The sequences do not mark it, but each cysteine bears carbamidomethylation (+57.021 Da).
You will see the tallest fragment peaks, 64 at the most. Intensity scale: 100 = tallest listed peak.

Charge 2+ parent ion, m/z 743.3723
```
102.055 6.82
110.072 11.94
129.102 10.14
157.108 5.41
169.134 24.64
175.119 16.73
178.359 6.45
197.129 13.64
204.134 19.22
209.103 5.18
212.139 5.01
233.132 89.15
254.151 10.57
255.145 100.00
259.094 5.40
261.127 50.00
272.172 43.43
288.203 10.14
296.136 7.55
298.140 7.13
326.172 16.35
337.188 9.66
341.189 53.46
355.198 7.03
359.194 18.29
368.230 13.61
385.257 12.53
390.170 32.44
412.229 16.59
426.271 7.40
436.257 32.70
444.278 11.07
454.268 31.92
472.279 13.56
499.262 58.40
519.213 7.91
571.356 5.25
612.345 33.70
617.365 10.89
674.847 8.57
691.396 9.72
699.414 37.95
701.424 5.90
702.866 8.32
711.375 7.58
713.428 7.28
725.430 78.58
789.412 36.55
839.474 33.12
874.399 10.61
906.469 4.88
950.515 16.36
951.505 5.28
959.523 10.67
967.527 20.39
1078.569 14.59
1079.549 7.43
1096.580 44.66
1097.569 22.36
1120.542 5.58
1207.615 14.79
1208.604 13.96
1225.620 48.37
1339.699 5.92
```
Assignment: M[+15.9949]LEEQNLISAHGK
Reliability: high, 99%
Modified residues: oxidation on M1 | Molecular formula: C62H104N18O22S | Calculated monoisotopic mass: 1484.7293 Da | Explained intensity: 56% | Bond coverage: 10 of 12 | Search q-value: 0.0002 | Source protein: Cyclic AMP receptor protein (VC_2614, Q9KNW6) | Location: 190-202 | Taxon: Vibrio cholerae | Measured neutral mass: 1484.730 Da
Fragment matches:
102.055,imm(E)
110.072,imm(H)
129.102,y1-H2O
197.129,b2-CH4SO
204.134,y2
209.103,internal AH
233.132,a2
259.094,internal EE
261.127,b2
296.136,internal SAH
326.172,b3-CH4SO
341.189,y3
390.170,b3
412.229,y4
499.262,y5
519.213,b4
612.345,y6
711.375,prec-CH4SO++
725.430,y7
839.474,y8
874.399,b7
950.515,y9-NH3
967.527,y9
1078.569,y10-H2O
1079.549,y10-NH3
1096.580,y10
1207.615,y11-H2O
1225.620,y11

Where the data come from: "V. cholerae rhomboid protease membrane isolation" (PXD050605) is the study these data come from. Origin (species): Vibrio cholerae O1 biovar El Tor str. N16961. Sample details: strain: N16961; material: membrane fraction; fraction: gel band 10. The protease here was trypsin. Data acquired on Orbitrap Fusion Lumos.